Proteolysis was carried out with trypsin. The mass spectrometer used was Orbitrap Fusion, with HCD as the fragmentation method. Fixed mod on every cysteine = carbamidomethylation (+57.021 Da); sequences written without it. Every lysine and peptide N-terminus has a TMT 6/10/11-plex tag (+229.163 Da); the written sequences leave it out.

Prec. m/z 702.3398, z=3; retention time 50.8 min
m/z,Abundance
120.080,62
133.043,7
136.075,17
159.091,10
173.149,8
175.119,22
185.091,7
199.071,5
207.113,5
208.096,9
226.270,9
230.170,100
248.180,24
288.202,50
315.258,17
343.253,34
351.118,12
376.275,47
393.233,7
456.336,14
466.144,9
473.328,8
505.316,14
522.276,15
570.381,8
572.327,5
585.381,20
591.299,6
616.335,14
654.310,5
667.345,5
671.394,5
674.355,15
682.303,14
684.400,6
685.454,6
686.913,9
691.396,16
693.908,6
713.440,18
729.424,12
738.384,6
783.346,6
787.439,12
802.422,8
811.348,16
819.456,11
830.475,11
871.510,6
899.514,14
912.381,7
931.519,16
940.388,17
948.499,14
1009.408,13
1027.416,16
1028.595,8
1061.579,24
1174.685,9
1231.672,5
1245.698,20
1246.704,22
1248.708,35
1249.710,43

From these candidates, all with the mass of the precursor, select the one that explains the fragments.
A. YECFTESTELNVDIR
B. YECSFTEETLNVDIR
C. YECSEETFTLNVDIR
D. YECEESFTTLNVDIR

The answer is D. Per candidate, the matched b and y ions number 7 for A, 8 for B, 9 for C and 12 for D.

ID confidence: 99%
Assigned peaks: [(120.080, "imm(F)"), (133.043, "imm(C(cam))"), (136.075, "imm(Y)"), (175.119, "y1+"), (230.170, "cleaved tag"), (288.202, "y2+"), (393.233, "b1+"), (522.276, "b2+"), (616.335, "y5+"), (654.310, "a3+"), (682.303, "b3+"), (729.424, "y6+"), (811.348, "b4+"), (830.475, "y7+"), (931.519, "y8+"), (940.388, "b5+"), (1009.408, "b6-H2O+"), (1027.416, "b6+")]